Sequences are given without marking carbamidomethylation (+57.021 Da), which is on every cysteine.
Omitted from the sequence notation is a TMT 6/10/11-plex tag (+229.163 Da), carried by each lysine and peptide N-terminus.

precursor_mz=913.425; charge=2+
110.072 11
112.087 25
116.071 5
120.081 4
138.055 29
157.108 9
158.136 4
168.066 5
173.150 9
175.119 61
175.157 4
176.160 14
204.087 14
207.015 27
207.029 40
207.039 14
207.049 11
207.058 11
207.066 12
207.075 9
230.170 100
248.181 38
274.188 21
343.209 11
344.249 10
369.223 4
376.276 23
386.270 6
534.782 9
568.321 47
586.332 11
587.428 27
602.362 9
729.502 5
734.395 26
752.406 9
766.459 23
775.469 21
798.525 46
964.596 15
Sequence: KAAS(+79.97)PS(+79.97)PQS(+79.97)VR
Est. probability: 0.99
Competing matches: none found
Chemical formula: C63[13C]8H125N18[15N]2O29P3; Calculated mass: 1824.8343 Da; Explained intensity: 45%; Measured neutral mass: 1824.835 Da; Residues whose order the peaks leave open: S4-S9
Annotated peaks: 112.087 R-NH3 immonium; 157.108 y1-H2O+; 175.119 y1+; 230.170 tag ion; 274.188 y2+; 343.209 y3-H3PO4+; 568.321 y5-H3PO4+; 587.428 b1+; 729.502 b3+; 798.525 b4-H3PO4+

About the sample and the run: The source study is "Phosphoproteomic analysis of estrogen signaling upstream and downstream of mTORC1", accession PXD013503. Species of origin: Homo sapiens. Conditions of this sample: strain: MCF-7; material: cells; mixed conditions: estrogen; estrogen plus rapamycin. MS/MS acquired on Q Exactive.